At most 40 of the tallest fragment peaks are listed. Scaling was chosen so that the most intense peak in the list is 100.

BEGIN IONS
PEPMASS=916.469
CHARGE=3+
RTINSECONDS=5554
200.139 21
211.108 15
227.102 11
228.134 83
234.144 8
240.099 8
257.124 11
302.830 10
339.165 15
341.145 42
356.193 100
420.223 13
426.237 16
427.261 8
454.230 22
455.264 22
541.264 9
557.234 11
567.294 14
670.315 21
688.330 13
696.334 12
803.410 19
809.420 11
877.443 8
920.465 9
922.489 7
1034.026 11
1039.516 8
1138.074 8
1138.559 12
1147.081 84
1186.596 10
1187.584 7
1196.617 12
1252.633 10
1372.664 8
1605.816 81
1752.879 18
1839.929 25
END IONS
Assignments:
200.14: a2
211.11: b2-17
227.10: PE internal
228.13: b2
234.14: y2
257.12: QQ internal
339.17: b3-17
341.15: PEN internal
356.19: b3
420.22: y3
454.23: QVPE internal
455.26: b4
541.26: PENIS internal
567.29: y4
688.33: PENISF internal
696.33: y5
803.41: y13^2
809.42: y6
920.47: y15^2
922.49: y7
1034.03: y17^2
1138.07: y19-18^2
1138.56: y19-17^2
1147.08: y19^2
1187.58: y20-18^2
1196.62: y20^2
1605.82: y13
1752.88: y14
1839.93: y15
Hits:
1. VQQVPENISFPAEEEKILEFWSK - secure, 99%
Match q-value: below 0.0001
Protein: Isoleucine--tRNA ligase, cytoplasmic (Iars1, Q8BU30)
Location: 2-24
Observed mass: 2746.385 Da
Order not shown by the fragments: V1-Q2, P5-E6, N7-I8, P11-K16, S22-K23

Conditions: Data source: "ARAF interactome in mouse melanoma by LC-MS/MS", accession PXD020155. Taxon: Mus musculus. Enzyme used for proteolysis: trypsin. Fragmentation: HCD; instrument: Q Exactive HF-X.